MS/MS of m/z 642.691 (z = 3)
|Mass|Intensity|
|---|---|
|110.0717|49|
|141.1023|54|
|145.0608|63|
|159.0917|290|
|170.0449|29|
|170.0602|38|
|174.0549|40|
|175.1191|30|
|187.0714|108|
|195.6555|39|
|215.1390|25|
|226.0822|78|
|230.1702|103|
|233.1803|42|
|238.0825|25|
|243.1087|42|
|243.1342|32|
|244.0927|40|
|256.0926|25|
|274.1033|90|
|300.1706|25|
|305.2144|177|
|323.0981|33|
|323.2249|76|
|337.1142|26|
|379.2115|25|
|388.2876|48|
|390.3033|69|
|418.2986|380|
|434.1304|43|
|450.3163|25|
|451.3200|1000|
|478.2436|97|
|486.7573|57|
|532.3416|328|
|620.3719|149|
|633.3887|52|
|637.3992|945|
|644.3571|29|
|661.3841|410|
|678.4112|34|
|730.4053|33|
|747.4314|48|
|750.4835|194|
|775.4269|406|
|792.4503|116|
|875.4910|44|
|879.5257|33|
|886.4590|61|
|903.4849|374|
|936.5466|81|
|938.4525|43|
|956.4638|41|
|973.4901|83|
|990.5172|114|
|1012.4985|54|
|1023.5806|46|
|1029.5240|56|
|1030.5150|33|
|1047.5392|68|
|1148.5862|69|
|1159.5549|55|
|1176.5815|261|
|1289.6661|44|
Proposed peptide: (tmtpro)-LNENQSGELWK(tmtpro) (prob. 99%)
Modified residues: a TMTpro tag on the N-terminus and a TMTpro tag on K11
Molecular formula: C73[13C]14H138N18[15N]4O26
Calculated mass: 1925.0504 Da
Explained intensity: 84%
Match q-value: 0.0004
Protein match: Scaffold protein ILK (ILK, A0A9F2R9U8)
Position in protein: 166-176
Stretches of unproven order: none
Assignments:
m/z 145.06: int(SG)
m/z 159.09: imm(W)
m/z 187.07: int(GE)
m/z 215.14: int(EL-CO)
m/z 226.08: int(NE-H2O)
m/z 243.11: int(NQ)
m/z 243.13: int(EL)
m/z 244.09: int(NE)
m/z 256.09: int(SGE-H2O)
m/z 274.10: int(SGE)
m/z 300.17: int(LW)
m/z 305.21: whole tag
m/z 390.30: a1
m/z 418.30: b1
m/z 451.32: y1
m/z 532.34: b2
m/z 620.37: y2-NH3
m/z 633.39: a3
m/z 637.40: y2
m/z 644.36: b3-NH3
m/z 661.38: b3
m/z 747.43: a4
m/z 750.48: y3
m/z 775.43: b4
m/z 875.49: a5
m/z 879.53: y4
m/z 886.46: b5-NH3
m/z 903.48: b5
m/z 936.55: y5
m/z 973.49: b6-NH3
m/z 990.52: b6
m/z 1023.58: y6
m/z 1029.52: b7-H2O
m/z 1030.52: b7-NH3
m/z 1047.54: b7
m/z 1148.59: a8
m/z 1159.55: b8-NH3
m/z 1176.58: b8
m/z 1289.67: b9

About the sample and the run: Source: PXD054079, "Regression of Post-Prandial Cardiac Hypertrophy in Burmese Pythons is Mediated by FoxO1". This sample is of Python bivittatus origin. Conditions of this sample: material: heart ventricle tissue; mixed: pooled feeding timepoints (TMT multiplex). The digesting enzyme was trypsin. The instrument in this experiment was Q Exactive HF-X. Fragment peaks have been charge-reduced to 1+ wherever their charge could be determined.